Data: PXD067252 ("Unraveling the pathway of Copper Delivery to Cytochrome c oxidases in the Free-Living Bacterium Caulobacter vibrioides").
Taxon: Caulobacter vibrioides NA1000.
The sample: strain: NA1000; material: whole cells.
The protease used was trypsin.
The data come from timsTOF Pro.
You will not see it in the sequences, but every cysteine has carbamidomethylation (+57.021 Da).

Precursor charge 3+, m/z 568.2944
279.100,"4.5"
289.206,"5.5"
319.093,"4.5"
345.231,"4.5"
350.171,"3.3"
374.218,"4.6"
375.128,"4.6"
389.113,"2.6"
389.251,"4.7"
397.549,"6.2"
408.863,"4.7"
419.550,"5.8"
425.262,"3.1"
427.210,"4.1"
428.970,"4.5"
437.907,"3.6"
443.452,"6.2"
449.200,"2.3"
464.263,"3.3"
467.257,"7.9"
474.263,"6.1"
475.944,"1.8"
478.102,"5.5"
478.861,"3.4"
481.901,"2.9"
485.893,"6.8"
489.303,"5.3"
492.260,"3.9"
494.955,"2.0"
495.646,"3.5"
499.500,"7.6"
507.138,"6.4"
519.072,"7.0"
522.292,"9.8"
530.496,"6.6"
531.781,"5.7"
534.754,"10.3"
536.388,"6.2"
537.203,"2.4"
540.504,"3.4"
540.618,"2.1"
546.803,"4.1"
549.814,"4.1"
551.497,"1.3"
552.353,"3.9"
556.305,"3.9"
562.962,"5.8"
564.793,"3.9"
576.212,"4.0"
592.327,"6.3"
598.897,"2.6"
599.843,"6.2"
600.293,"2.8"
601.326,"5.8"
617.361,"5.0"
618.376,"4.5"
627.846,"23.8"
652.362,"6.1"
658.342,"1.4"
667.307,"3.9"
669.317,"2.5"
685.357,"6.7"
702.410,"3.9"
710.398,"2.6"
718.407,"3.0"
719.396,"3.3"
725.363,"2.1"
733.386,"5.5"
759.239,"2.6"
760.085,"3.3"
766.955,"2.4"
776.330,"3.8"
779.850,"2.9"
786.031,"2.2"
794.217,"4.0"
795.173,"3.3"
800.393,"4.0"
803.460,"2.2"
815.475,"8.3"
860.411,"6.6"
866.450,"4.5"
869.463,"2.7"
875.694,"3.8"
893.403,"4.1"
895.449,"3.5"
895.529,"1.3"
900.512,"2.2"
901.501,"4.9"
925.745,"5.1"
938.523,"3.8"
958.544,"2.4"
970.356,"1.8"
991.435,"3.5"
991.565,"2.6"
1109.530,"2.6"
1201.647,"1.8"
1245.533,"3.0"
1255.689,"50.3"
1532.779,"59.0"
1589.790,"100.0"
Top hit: IGYDGPREPTLDTLR - 99%
Precursor error: -4.2 ppm | Matched intensity: 35% | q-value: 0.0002 | Species: Caulobacter vibrioides | Precursor neutral mass: 1701.861 Da | Residues the ladder does not order: G5-E8, L11-D12, T13-R15
Peak annotations: 389.25 y3, 617.36 y5, 718.41 y6, 815.48 y7, 627.85 y11++, 685.36 y12++, 1532.78 y13, 1589.79 y14, 449.20 b4, 534.75 b10-H2O++